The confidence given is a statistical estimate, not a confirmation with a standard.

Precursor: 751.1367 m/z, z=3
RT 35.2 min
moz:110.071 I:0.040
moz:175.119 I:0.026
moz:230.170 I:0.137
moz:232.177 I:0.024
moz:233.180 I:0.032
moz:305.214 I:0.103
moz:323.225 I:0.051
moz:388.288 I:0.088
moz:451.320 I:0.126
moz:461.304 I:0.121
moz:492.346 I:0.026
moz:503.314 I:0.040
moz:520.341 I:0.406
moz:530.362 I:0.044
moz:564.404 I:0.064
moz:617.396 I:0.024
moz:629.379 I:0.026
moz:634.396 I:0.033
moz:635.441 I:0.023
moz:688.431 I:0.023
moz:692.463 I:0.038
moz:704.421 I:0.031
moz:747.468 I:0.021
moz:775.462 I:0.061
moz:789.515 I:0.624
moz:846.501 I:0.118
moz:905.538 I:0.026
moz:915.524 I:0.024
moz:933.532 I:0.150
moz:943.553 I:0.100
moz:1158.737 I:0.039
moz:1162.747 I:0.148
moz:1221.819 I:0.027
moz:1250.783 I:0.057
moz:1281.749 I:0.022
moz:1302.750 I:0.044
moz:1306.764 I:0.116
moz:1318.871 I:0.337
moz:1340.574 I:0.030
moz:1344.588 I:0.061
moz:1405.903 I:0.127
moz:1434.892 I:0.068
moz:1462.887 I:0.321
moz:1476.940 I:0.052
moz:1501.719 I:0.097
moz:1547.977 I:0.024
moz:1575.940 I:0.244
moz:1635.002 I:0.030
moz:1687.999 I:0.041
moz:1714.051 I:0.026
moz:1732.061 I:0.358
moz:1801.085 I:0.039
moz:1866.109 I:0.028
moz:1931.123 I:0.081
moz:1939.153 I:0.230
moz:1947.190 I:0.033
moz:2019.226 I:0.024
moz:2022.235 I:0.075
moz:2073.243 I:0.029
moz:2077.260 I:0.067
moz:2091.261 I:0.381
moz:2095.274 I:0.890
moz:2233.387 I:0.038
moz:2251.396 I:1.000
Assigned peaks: 2251.396 = parent, 789.515 = y5, 520.341 = b2, 1732.061 = y12, 1318.871 = y7, 1462.887 = b9, 933.532 = b7, 1405.903 = y8, 451.320 = y1, 846.501 = b6, 305.214 = tag ion, 1434.892 = a9, 564.404 = y2, 775.462 = b5, 1476.940 = y9, 530.362 = int(K[TMTpro]P), 1687.999 = b12, 503.314 = b2-NH3, 1801.085 = b13, 692.463 = y4, 704.421 = b4, 1635.002 = y11, 1221.819 = y6, 492.346 = a2, 905.538 = a7, 1714.051 = y12-H2O, 617.396 = b3, 1547.977 = y10, 915.524 = b7-H2O, 688.431 = int(K[TMTpro]PSA), 635.441 = y3, 747.468 = a5
Peptide call: SK[TMTpro]PSAASPK[TMTpro]PGALK[TMTpro]
Assignment confidence: confident, 99%
Lower-ranked matches: n/a
PTMs: a TMTpro tag on K2, a TMTpro tag on K9 and a TMTpro tag on K14
Intensity explained: 56%
Backbone bonds with an ion: 12 of 13
Protein: Microtubule-associated protein 1B (Map1b, P15205)
Location: 2258-2271
Organism: Rattus norvegicus
Residues the ladder does not order: S1-K2

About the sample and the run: Sample: Rattus norvegicus. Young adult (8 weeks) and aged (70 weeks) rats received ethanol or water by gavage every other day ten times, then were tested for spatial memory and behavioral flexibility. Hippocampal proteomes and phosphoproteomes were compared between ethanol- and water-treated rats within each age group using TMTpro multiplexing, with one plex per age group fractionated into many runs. The proteins underwent trypsin digestion. MS/MS acquired on Q Exactive HF.